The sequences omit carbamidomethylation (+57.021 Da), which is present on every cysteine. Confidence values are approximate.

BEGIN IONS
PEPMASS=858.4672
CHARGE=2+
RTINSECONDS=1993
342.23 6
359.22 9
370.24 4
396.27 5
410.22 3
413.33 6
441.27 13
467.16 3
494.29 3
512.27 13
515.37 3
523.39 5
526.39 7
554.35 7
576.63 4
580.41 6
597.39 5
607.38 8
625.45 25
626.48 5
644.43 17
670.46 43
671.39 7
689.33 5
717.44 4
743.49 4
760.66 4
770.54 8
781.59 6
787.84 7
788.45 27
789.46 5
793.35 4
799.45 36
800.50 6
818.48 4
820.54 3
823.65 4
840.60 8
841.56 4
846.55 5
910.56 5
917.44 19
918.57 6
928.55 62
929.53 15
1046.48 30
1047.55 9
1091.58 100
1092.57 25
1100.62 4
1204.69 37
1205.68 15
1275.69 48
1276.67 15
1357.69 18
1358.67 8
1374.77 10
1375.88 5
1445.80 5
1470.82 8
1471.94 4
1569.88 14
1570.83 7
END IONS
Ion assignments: 359.22 = y3, 670.46 = y6, 799.45 = y7, 928.55 = y8, 1091.58 = y9, 1204.69 = y10, 1275.69 = y11, 1374.77 = y12, 1445.80 = y13, 441.27 = b6, 512.27 = b7, 625.45 = b8, 788.45 = b9, 917.44 = b10, 1046.48 = b11, 1357.69 = b14, 1470.82 = b15, 1569.88 = b16, 910.56 = y8-H2O, 494.29 = b7-H2O, 607.38 = b8-H2O, 770.54 = b9-H2O, 413.33 = a6, 597.39 = a8, 626.48 = b8+i, 671.39 = y6+i, 789.46 = b9+i, 800.50 = y7+i, 918.57 = b10+i, 929.53 = y8+i, 1047.55 = b11+i, 1092.57 = y9+i, 1205.68 = y10+i, 1276.67 = y11+i, 1358.67 = b14+i, 1375.88 = y12+i, 1471.94 = b15+i, 1570.83 = b16+i
Putative IDs:
* AAGAAVALYEEPDVLVK (99%)
Modifications: none; Elemental formula: C78H126N18O25; Protein: Ribonuclease E (rne, P71905); Taxon: Mycobacterium tuberculosis; Observed mass: 1714.920 Da

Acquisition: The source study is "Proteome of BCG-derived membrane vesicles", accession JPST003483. This sample is of Mycobacterium tuberculosis variant bovis BCG origin. Recorded for this sample: strain: BCG; material: membrane vesicles; extract: SDS-PAGE in-gel tryptic digest. Protein digestion was performed with trypsin. Mass spectrometer used: LTQ Orbitrap Velos Pro. Fragment tolerance: 0.5 m/z.